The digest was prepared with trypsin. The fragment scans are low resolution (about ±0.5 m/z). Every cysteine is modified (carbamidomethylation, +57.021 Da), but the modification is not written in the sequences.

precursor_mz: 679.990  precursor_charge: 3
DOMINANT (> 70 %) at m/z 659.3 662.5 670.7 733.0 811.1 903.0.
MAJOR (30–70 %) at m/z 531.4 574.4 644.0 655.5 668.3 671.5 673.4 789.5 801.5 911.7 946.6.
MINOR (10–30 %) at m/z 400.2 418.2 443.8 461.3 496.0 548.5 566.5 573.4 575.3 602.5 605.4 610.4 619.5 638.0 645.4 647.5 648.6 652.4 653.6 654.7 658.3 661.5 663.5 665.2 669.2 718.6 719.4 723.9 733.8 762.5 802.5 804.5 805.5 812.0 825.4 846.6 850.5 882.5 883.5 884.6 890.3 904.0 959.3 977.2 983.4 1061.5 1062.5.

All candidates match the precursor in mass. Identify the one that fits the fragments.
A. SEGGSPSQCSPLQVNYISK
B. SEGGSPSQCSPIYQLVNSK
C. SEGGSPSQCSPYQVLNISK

SEGGSPSQCSPYQVLNISK, candidate C. Matches among the b and y ions: 14 for A, 13 for B and 16 for C.

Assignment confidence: 99%
Ion assignments: {"418.2": "b5", "461.3": "y4", "531.4": "y9(2+)", "574.4": "y5", "575.3": "y5 iso1", "619.5": "b12(2+)", "673.4": "y6", "723.9": "b14-H2O(2+)", "733.0": "b14(2+)", "762.5": "y13(2+)", "789.5": "b15(2+)", "801.5": "y7", "811.1": "y14(2+)", "846.6": "b16(2+)", "890.3": "b9", "903.0": "b17(2+)", "911.7": "y17(2+)", "946.6": "b18(2+)", "1061.5": "y9", "1062.5": "y9 iso1"}